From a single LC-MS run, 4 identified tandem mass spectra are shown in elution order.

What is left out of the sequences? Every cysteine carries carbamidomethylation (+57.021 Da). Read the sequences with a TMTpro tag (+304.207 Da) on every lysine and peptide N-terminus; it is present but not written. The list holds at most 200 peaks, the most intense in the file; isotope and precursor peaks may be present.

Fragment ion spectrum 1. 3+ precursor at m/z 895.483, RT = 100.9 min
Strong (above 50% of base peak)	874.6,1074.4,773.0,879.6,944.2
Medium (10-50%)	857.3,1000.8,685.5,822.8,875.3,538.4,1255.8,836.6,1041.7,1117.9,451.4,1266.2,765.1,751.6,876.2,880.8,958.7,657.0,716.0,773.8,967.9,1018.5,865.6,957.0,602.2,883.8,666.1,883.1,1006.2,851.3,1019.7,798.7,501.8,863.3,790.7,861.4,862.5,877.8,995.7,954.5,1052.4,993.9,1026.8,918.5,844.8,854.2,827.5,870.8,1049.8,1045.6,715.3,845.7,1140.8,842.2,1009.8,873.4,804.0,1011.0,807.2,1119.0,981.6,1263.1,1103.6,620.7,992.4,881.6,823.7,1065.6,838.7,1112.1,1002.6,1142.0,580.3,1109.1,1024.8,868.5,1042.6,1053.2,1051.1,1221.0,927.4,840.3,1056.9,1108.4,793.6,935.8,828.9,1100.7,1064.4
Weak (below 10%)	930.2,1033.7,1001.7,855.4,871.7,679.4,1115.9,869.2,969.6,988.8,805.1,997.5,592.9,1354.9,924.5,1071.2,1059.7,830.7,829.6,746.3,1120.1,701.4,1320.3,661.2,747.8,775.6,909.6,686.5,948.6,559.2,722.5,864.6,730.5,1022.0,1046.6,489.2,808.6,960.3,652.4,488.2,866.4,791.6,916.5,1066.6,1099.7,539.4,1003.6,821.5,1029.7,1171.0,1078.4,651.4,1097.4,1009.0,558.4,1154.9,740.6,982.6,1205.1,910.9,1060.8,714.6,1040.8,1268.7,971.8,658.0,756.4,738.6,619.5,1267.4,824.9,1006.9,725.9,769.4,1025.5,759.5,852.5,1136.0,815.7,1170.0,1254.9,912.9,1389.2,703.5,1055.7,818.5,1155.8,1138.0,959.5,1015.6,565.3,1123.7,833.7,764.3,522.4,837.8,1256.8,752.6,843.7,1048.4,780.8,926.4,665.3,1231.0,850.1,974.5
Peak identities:
ion	m/z
b16++	1074.4
b11++	773.0
b13++	879.6
b14++	944.2
b15++	1000.8
y3+	685.5
b12++	822.8
y2+	538.4
y8+	1255.8
y6+	1041.7
b17++	1117.9
y1+	451.4
b4+	751.6
b5+	865.6
b9++	666.1
y4+	798.7
y7+	1140.8
y12++	842.2
b6+	1002.6
y7+ isotope	1142.0
y6+ isotope	1042.6
y9+	1354.9
y5-H2O+	909.6
y3+ isotope	686.5
b6+ isotope	1003.6
y7-NH3+	1123.7
y8+ isotope	1256.8
b4+ isotope	752.6
Proposed peptide: AYPDNHLSQVDVNELFSK [99%]
Modified residues: only the fixed ones; Share of listed intensity explained: 26%; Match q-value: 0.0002

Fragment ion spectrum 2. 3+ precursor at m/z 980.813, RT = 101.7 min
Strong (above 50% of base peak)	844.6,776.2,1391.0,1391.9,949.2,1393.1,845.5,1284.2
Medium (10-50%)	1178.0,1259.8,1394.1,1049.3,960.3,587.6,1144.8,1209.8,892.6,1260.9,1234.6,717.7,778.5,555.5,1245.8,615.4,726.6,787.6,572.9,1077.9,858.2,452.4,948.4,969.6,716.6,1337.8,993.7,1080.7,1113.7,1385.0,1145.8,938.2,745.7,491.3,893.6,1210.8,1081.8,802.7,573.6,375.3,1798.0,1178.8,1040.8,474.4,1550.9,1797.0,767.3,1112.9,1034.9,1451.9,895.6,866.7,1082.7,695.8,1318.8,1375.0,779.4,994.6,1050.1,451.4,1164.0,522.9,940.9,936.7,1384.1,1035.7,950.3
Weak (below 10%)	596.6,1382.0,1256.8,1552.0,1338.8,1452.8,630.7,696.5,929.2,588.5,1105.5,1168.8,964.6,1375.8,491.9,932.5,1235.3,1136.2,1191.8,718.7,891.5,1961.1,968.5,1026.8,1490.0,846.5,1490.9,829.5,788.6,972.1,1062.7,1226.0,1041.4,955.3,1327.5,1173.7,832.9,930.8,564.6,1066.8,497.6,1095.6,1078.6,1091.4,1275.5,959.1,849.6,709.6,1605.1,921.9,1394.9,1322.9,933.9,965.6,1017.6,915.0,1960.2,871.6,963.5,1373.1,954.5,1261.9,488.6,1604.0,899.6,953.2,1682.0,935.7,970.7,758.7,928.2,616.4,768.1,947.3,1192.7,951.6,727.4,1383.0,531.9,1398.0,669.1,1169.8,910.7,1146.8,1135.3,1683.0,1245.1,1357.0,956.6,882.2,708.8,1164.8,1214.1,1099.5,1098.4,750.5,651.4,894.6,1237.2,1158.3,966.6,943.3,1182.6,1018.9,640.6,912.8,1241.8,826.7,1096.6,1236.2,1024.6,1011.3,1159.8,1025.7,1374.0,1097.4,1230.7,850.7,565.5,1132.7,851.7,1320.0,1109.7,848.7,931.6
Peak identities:
ion	m/z
y8+	844.6
y20+++ or b10++	776.2
y12+	1391.0
y12+ isotope	1391.9
y8+ isotope	845.5
b17++	1178.0
y11+	1259.8
b14++	1049.3
y5+	587.6
y10+	1144.8
b7+	1209.8
b4+	892.6
y11+ isotope	1260.9
b3+	778.5
b2+	615.4
y7+	787.6
b15++	1077.9
b1+	452.4
y6+	716.6
b8+	1337.8
b5+	993.7
b6+	1080.7
y10+ isotope	1145.8
y13++	745.7
b4+ isotope	893.6
b7+ isotope	1210.8
b6+ isotope	1081.8
y14++	802.7
y3+	375.3
b12+ isotope	1798.0
y4+	474.4
b10+	1550.9
b12+	1797.0
b9+	1451.9
y15++	866.7
b21-H2O++	1375.0
b3+ isotope	779.4
b5+ isotope	994.6
y20++	1164.0
b21++	1384.1
b10+ isotope	1552.0
b8+ isotope	1338.8
b9+ isotope	1452.8
y11++	630.7
y5+ isotope	588.5
b17-H2O++	1168.8
y9-NH3+	964.6
b7-H2O+	1191.8
b13+ isotope	1961.1
y13+	1490.0
y13+ isotope	1490.9
y7+ isotope	788.6
y14+ isotope	1605.1
y9-NH3+ isotope	965.6
b13+	1960.2
y14+	1604.0
b11+	1682.0
b2+ isotope	616.4
b11+ isotope	1683.0
y8-H2O+	826.7
Proposed peptide: FYYNTSEQNVMDYHGAEIVSLR [99%]
Modified residues: only the fixed ones; Share of listed intensity explained: 48%; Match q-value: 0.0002

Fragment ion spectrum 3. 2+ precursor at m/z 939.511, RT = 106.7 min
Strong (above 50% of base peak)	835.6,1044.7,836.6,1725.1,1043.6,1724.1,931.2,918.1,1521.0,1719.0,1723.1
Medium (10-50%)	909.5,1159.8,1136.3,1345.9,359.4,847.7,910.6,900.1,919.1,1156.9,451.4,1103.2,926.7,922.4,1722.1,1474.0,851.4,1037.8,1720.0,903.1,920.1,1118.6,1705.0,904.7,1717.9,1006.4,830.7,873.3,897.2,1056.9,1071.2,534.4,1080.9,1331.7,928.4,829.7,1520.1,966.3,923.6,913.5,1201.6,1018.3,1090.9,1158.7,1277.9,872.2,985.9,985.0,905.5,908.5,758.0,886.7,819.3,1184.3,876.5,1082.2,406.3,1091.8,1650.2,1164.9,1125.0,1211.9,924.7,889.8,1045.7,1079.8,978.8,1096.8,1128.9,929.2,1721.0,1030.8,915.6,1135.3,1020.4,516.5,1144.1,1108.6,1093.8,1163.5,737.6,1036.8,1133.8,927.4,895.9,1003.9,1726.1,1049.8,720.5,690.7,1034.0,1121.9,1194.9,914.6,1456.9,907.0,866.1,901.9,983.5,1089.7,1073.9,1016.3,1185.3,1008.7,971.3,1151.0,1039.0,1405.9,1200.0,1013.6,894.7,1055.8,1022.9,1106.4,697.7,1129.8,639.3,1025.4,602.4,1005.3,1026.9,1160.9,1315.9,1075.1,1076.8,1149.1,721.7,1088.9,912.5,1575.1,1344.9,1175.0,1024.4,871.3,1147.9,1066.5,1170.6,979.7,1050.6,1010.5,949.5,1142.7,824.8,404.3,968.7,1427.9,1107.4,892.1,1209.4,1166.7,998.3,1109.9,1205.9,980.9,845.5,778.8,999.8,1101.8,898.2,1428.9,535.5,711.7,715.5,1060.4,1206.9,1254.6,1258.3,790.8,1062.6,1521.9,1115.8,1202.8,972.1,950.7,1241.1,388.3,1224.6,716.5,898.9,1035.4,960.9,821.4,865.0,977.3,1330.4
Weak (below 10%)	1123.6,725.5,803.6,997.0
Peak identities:
ion	m/z
b4+	835.6
y9+	1043.6
y3+	359.4
b2+	534.4
y7+	829.7
y10+	1158.7
b1+	406.3
b2-H2O+	516.5
b6+	1049.8
b3+	720.5
y5+	602.4
y11+	1344.9
b6+ isotope	1050.6
b2+ isotope	535.5
y6+	715.5
Proposed peptide: TQWDLTNIQDAIR [90%]
Modified residues: only the fixed ones; Share of listed intensity explained: 10%; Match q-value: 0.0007

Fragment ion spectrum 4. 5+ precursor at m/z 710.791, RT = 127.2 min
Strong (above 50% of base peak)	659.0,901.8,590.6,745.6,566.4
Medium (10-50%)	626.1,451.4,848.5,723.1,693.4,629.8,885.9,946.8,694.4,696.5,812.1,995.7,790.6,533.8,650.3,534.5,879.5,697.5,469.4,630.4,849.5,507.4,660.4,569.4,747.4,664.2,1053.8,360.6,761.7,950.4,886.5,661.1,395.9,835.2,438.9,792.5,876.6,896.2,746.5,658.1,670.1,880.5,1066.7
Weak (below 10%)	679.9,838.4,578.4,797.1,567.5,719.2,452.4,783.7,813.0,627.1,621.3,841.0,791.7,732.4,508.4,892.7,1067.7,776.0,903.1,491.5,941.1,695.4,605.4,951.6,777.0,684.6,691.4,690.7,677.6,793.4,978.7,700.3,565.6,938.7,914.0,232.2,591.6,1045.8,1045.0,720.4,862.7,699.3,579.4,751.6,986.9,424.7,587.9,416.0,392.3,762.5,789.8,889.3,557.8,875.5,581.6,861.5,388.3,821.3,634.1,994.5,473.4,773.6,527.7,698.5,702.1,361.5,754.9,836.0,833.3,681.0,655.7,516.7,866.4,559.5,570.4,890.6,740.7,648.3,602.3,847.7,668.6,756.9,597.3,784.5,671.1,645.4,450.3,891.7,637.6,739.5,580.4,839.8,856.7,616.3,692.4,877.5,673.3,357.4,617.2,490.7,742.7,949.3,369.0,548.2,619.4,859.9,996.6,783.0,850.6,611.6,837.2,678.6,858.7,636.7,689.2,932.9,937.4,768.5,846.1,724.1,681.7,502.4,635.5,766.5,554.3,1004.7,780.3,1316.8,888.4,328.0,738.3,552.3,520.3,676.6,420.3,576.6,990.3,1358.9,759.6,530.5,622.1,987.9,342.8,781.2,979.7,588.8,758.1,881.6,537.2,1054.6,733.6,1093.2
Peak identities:
ion	m/z
b10++	659.0
y18+++	901.8
y13+++	745.6
y2+	566.4
y1+	451.4
b5+	848.5
y9++	723.1
y11++	995.7
b5+ isotope	849.5
b14++ or y22+++	1053.8
y4++	438.9
y4+	876.6
y2+ isotope	567.5
y1+ isotope	452.4
b3+	605.4
b1+	392.3
y4+ isotope	877.5
Proposed peptide: SVNDQPSGNLPFLKPDDIQYFDK [99%]
Modified residues: only the fixed ones; Share of listed intensity explained: 26%; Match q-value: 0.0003

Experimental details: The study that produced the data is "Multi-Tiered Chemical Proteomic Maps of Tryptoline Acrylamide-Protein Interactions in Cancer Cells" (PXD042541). The analysed material came from Homo sapiens. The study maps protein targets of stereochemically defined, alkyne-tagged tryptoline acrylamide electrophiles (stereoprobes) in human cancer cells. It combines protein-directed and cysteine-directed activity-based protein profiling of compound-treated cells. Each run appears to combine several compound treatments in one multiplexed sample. Human cancer cells treated with alkynylated stereoprobes; labelled proteins enriched and analysed by multiplexed chemoproteomic LC-MS/MS on Orbitrap Fusion/Eclipse. Conditions of this sample: strain: Ramos; material: cells. Proteins were cut into peptides with trypsin. Fragmented using CID. MS2 resolution: low (0.5 m/z tolerance).